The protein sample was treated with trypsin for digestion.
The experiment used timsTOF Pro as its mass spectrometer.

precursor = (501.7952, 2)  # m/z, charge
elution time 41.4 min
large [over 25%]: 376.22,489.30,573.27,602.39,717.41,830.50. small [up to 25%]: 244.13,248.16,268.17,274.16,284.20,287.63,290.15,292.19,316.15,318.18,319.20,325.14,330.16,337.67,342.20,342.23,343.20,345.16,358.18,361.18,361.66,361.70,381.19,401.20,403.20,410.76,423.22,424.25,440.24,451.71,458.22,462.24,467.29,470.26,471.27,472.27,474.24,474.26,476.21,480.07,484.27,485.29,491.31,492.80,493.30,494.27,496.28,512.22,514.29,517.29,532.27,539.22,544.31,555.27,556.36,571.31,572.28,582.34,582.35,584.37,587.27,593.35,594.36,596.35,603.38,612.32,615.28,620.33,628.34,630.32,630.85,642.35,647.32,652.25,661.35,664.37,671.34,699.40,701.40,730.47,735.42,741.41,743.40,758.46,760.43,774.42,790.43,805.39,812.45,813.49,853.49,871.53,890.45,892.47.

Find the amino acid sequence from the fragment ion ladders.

Neutral mass 1001.576 Da (precursor m/z 501.7952, 2+).

y-ion ladder, read starting at the C-terminus, from H2O plus a proton (19.018):
y2 248.16: +229.14 = a gap consistent with K + T
y3 319.20: +71.04 = A
y4 376.22: +57.02 = G
y5 489.30: +113.08 = L/I
y6 602.39: +113.09 = L/I
y7 717.41: +115.02 = D
y8 830.50: +113.09 = L/I
What remains between the final y ion and the whole peptide (MH+)? 172.08 = a gap consistent with A + T

b series, reading in from the N-terminus, initial value a proton (1.007):
b? 401.20: +400.19 = residues left unassigned
b? 514.29: +113.09 = L/I

Combined: <gap 172.08>LDLLGA<gap 229.14>. These steps give only the mass of each gap. Any L could be I.

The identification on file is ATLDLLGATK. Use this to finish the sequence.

AT accounts for the 172.08 gap (calc. 172.085).
TK accounts for the 229.14 gap (calc. 229.143).
Whole peptide: calculated 1001.576 Da, measured 1001.576.

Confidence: 0.99
Explained peaks: 248.16 (y2), 268.17 (b3-H2O), 284.20 (int(LLG)), 319.20 (y3), 342.20 (int(LDL)), 343.20 (int(LGAT)), 376.22 (y4), 401.20 (b4), 489.30 (y5), 492.80 (precursor-H2O 2+), 493.30 (precursor-H2O 2+ isotope), 496.28 (b5-H2O), 514.29 (b5), 584.37 (y6-H2O), 602.39 (y6), 699.40 (y7-H2O), 717.41 (y7), 830.50 (y8)